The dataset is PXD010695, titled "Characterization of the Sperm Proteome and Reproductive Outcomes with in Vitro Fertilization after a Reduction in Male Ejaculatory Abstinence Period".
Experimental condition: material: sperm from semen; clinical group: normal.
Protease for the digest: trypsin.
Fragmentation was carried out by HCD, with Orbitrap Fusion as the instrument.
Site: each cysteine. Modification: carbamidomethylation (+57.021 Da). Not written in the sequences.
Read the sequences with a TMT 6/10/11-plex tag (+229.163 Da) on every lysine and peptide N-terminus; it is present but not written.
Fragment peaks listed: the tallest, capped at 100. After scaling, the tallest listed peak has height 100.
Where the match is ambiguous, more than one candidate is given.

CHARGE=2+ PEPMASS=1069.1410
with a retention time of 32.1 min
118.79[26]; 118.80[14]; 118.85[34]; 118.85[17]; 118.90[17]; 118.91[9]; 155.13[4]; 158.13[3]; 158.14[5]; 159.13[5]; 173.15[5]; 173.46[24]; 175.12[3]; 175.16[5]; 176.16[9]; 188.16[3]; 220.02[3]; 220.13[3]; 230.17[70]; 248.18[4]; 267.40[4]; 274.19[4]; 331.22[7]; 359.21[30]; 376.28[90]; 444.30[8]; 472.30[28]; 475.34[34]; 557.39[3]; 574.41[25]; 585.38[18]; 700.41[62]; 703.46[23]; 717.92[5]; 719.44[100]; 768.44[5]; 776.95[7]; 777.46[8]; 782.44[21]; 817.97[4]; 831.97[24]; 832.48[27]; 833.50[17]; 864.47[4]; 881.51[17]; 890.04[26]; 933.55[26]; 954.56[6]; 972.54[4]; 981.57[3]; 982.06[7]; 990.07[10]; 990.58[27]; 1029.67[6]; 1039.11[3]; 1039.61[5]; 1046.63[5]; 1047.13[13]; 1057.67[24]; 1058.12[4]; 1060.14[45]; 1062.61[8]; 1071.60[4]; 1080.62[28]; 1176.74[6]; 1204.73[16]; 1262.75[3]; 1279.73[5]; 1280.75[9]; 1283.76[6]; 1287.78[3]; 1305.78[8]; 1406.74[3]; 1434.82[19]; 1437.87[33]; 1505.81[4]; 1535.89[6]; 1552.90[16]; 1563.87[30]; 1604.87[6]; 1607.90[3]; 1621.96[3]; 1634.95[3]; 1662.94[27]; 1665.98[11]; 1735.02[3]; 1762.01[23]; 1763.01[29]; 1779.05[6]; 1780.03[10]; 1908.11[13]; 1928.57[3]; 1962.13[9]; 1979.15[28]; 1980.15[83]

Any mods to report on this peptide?
None.

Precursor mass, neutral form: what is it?
(m/z − 1.00728) × 2 = 2136.267 Da.

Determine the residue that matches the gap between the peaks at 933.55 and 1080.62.
The step is 147.07; phenylalanine (F) has residue mass 147.07 and matches it.

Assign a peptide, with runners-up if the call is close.
EILDKFTEEVVK (prob. 99%)

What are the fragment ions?
tag ion at 230.17, a_1 at 331.22, b_1 at 359.21, y_1 at 376.28, a_2 at 444.30, b_2 at 472.30, y_2 at 475.34, a_3 at 557.39, y_3 at 574.41, b_3 at 585.38, b_4 at 700.41, y_4 at 703.46, b_8++ at 717.92, y_8++ at 719.44, y_9-NH3++ at 768.44, y_9++ at 776.95, y_9++ 13C at 777.46, b_9++ at 782.44, b_10++ at 831.97, b_10++ 13C at 832.48, y_10++ at 833.50, b_11++ at 881.51, y_11++ at 890.04, y_6 at 933.55, a_5 at 1029.67, b_5 at 1057.67, precursor-H2O++ at 1060.14, y_7-H2O at 1062.61, y_7 at 1080.62, a_6 at 1176.74, b_6 at 1204.73, b_7-H2O at 1287.78, b_7 at 1305.78, b_8 at 1434.82, y_8 at 1437.87, y_9-NH3 at 1535.89, y_9 at 1552.90, b_9 at 1563.87, a_10 at 1634.95, b_10 at 1662.94, y_10 at 1665.98, b_11 at 1762.01, b_11 13C at 1763.01

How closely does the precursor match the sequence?
The computed m/z is 1069.1398; the error is therefore +1.1 ppm.

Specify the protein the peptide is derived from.
4-trimethylaminobutyraldehyde dehydrogenase (ALDH9A1, P49189), residues 299 to 310.

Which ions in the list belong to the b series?
b1, b2, b3, b4, b5, b6, b7, b8, b9, b10 and b11.